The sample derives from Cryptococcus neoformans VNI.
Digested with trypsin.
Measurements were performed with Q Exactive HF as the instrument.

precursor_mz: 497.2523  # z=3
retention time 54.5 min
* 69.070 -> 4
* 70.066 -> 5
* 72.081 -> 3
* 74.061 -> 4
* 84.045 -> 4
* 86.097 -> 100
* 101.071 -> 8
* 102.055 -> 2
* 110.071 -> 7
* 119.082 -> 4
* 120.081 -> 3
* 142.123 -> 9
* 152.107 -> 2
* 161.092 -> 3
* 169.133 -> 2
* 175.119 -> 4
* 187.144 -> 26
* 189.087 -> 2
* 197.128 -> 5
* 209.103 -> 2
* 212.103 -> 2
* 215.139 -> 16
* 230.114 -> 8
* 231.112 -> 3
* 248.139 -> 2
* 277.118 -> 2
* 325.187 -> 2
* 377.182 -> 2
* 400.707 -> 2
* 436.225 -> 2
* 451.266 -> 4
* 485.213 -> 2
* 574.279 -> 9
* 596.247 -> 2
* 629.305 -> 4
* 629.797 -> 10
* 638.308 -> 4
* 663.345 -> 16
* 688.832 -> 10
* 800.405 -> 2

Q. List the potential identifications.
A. ITQFEAHPDYIR (confidence 99%)

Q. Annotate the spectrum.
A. 175.119 y1; 451.266 y3; 663.345 y5; 800.405 y6; 400.707 y6^2; 436.225 y7^2; 574.279 y9^2; 638.308 y10^2; 688.832 y11^2; 215.139 b2; 629.305 y10-18^2; 629.797 y10-17^2; 197.128 b2-18; 325.187 b3-18; 187.144 a2; 209.103 int AH; 212.103 int TQ-18; 230.114 int TQ; 277.118 int FE; 377.182 int TQF; 485.213 int FEAH; 70.066 Imm-P; 74.061 Imm-T; 84.045 Imm-E-18; 86.097 Imm-L/I; 101.071 Imm-Q; 102.055 Imm-E; 110.071 Imm-H; 120.081 Imm-F